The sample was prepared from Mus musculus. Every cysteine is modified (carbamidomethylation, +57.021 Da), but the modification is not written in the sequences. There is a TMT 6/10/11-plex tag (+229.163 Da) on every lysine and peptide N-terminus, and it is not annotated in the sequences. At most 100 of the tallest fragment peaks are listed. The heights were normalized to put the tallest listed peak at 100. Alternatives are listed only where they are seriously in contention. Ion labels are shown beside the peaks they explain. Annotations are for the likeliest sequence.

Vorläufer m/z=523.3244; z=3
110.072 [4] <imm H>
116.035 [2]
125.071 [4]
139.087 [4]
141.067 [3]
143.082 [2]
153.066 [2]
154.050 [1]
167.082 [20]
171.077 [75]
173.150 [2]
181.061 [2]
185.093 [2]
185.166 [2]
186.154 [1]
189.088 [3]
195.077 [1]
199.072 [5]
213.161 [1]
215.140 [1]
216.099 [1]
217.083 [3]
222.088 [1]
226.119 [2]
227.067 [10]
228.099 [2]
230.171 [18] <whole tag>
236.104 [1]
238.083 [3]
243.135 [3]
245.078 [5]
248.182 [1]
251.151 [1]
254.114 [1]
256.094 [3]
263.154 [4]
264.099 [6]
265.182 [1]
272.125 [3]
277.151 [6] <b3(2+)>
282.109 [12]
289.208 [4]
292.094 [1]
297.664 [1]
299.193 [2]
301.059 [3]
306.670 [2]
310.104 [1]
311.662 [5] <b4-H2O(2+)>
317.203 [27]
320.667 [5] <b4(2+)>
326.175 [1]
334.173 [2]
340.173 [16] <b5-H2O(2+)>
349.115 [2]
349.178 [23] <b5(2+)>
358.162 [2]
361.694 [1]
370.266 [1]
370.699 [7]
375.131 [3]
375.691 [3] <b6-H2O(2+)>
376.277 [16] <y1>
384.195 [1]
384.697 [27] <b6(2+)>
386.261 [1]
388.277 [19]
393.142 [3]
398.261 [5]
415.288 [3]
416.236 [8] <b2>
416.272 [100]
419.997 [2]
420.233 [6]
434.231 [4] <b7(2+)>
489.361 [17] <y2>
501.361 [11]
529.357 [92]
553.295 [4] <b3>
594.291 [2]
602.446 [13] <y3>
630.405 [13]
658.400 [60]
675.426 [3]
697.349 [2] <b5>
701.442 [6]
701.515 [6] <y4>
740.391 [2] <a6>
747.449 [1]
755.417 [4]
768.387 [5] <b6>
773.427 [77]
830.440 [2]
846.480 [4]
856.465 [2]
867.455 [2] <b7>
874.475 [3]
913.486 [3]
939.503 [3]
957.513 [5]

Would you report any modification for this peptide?
Yes. Present: deamidation on N2.

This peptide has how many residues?
Residue count: 11.

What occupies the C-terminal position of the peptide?
That is lysine (K).

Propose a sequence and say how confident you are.
AN[+0.9840]HSGAVVLLK 0.99

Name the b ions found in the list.
b2, b3, b4, b5, b6 and b7.

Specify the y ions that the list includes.
y1, y2, y3 and y4.

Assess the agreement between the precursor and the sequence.
Calculated m/z: 523.3239; error: +0.9 ppm.